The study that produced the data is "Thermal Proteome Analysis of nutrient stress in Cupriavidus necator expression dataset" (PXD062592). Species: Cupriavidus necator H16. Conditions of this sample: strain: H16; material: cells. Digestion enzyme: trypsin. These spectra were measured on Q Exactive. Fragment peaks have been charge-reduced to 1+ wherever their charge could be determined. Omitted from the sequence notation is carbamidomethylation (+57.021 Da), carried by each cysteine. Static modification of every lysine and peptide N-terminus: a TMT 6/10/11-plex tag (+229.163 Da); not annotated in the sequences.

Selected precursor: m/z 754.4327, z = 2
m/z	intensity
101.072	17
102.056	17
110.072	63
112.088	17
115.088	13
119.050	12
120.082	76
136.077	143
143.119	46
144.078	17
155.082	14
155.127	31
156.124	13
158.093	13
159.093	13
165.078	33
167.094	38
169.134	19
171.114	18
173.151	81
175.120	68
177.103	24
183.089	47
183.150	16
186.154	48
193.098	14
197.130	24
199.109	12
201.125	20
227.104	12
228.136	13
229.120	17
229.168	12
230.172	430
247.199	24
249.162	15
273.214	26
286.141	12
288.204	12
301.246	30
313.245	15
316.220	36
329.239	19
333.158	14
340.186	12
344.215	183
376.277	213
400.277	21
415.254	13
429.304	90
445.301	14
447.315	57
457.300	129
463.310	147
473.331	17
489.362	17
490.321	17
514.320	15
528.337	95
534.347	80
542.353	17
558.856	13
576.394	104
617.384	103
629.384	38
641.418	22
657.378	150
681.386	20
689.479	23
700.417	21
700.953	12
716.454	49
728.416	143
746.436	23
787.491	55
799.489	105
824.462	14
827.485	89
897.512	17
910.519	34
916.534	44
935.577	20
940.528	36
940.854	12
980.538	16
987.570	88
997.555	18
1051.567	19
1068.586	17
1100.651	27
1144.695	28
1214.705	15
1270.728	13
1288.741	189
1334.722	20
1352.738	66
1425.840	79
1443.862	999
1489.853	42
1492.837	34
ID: NIAEAVM[+15.9949]SAK (0.99)
Molecular formula: C59[13C]8H116N14[15N]2O20S | Mass error: +1.8 ppm | Intensity explained: 42% | Bonds covered: 9 of 9 | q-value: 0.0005 | Measured neutral mass: 1506.851 Da
Explained peaks: {"y1": 376.277, "y2": 447.315, "y3": 534.347, "y4": 681.386, "y7": 980.538, "y8": 1051.567, "b1": 344.215, "b2": 457.300, "b3": 528.337, "b4": 657.378, "b5": 728.416, "b6": 827.485, "y4-CH4SO": 617.384, "y5-CH4SO": 716.454, "y6-CH4SO": 787.491, "y7-CH4SO": 916.534, "y8-CH4SO": 987.570, "y9-CH4SO": 1100.651, "b7-CH4SO": 910.519, "b8-CH4SO": 997.555, "b9-CH4SO": 1068.586, "a1": 316.220, "a2": 429.304, "a4": 629.384, "a5": 700.417, "a6": 799.489, "imm(E)": 102.056, "intact tag": 230.172}